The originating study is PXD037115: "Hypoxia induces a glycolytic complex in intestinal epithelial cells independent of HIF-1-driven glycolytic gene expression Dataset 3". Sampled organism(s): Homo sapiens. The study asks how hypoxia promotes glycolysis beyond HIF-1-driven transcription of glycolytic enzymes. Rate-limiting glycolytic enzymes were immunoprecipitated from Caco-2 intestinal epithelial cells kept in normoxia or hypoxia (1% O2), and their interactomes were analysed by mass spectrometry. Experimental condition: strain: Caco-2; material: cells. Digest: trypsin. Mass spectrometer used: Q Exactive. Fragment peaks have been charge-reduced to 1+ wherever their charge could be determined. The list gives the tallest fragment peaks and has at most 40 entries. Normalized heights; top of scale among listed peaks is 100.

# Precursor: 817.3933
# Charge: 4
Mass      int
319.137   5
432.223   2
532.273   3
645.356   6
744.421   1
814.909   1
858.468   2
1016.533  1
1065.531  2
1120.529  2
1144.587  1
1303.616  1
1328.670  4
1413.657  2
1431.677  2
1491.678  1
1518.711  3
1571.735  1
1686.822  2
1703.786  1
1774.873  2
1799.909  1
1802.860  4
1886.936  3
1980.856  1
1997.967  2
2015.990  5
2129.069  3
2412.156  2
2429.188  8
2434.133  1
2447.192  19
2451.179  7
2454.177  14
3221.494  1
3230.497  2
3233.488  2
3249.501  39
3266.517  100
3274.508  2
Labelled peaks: none
Peptide call: no reliable match
Precursor neutral mass: 3265.544 Da